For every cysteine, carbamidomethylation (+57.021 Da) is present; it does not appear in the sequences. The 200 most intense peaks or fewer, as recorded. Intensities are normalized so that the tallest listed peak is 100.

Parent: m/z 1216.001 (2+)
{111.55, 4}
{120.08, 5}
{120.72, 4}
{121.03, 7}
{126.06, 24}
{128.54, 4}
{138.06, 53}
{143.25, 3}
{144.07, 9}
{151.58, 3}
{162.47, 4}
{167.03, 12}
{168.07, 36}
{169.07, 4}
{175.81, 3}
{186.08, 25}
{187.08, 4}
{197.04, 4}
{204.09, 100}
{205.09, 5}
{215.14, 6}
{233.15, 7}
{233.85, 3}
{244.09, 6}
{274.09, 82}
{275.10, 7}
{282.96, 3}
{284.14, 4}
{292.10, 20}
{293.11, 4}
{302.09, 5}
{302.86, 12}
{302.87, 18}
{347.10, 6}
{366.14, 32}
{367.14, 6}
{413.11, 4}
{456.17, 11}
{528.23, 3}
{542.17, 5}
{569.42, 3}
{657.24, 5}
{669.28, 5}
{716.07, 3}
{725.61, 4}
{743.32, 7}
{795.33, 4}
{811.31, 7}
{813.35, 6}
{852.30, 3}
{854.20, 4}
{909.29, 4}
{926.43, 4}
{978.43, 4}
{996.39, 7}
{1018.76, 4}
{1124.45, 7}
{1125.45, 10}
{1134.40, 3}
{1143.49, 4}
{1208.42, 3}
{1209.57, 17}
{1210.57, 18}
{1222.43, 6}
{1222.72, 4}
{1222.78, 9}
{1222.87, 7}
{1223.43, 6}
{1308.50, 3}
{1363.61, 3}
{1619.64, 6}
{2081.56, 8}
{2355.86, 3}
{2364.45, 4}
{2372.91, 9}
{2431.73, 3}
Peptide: NEET(+79.97)PEEGQQPWLCGESFTL, 90%
PTMs: phosphorylation on T4; Calculated monoisotopic mass: 2429.9723 Da; Explained intensity: 15%; Cleavages seen: 6 of 19; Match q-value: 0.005; Organism: Homo sapiens; Neutral mass: 2429.987 Da; Cleavage: one end was not made by the enzyme
Interpreted peaks: 233.15 [y2]; 813.35 [y7]; 926.43 [y8]; 1209.57 [y10]; 244.09 [b2]; 909.29 [b7]; 1222.43 [b10]; 215.14 [y2-H2O]; 795.33 [y7-H2O]; 456.17 [b4-H3PO4]; 811.31 [b7-H3PO4]; 996.39 [b9-H3PO4]; 1124.45 [b10-H3PO4]; 120.08 [imm(F)]; 1210.57 [y10 iso1]

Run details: The sample was obtained from Homo sapiens. Recorded for this sample: material: brain tissue, entorhinal cortex; clinical group: Alzheimer's disease (Braak stage III-IV); extract: Fe(III)-IMAC phosphopeptide enrichment. Proteolytic enzyme: trypsin. Tandem mass spectra were obtained on Q Exactive HF by means of HCD fragmentation.